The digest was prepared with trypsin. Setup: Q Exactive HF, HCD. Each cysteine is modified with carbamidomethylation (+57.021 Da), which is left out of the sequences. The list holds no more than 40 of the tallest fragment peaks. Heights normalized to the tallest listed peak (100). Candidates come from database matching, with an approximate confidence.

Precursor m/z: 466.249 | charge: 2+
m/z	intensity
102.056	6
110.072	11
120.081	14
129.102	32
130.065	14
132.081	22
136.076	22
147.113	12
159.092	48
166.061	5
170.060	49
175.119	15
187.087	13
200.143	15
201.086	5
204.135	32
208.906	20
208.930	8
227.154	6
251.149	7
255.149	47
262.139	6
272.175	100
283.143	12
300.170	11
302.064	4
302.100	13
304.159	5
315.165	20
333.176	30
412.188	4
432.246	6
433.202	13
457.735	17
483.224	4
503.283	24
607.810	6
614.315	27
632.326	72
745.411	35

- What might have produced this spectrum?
  WIEAVEGK
Probability: 0.99

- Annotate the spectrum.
  272.175 = a(2); 632.326 = y(6); 159.092 = immonium W; 745.411 = y(7); 204.135 = y(2); 129.102 = y(1)-H2O; 333.176 = y(3); 614.315 = y(6)-H2O; 503.283 = y(5); 315.165 = y(3)-H2O; 457.735 = p-NH3^2; 147.113 = y(1); 300.170 = b(2); 102.056 = immonium E; 432.246 = y(4); 201.086 = internal EA

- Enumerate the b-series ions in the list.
  b2.

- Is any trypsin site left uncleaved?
  None present.

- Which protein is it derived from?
  Aspartate--tRNA ligase 2, cytoplasmic (IBI1, Q9M084), residues 86 to 93 (shared; other genes: 1).